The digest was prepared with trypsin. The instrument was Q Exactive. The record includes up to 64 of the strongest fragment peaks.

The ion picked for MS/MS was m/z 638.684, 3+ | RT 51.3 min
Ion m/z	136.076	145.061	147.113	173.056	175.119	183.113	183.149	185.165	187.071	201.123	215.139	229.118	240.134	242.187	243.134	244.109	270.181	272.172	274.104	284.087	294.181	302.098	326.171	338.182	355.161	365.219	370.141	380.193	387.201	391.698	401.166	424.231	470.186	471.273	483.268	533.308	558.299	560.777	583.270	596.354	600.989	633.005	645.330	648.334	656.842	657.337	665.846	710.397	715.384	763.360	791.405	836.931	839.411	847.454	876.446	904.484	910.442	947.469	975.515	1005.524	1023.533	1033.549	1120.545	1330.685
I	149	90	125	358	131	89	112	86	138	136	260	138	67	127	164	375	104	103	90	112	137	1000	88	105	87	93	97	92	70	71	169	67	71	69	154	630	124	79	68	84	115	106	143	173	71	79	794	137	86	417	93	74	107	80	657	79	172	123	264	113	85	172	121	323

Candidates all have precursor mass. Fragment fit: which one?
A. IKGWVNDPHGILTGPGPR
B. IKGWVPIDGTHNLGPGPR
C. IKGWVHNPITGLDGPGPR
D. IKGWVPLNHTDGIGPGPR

B, IKGWVPIDGTHNLGPGPR.

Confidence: 99%
Explained peaks:
  665.846 y13++
  1330.685 y13
  483.268 y5
  710.397 y7
  175.119 y1
  242.187 b2
  1120.545 y11
  600.989 y17+++
  1005.524 y10
  633.005 precursor-NH3+++
  272.172 y2
  274.104 int DGT
  326.171 int PID
  715.384 y14++
  596.354 y6
  847.454 y8
  560.777 y11++
  657.337 y13-NH3++
  836.931 y16++
  656.842 y13-H2O++
  471.273 int KGWV
  424.231 y8++
Another precursor seems to contribute: DGEVLDDPAAFK (2+, m/z 638.81): y1 147.113, b2 173.056, y2 294.181, b3 302.098, y3 365.219, b4 401.166, y5 533.308, y6 648.334, y7 763.360, y8 876.446, y9 975.515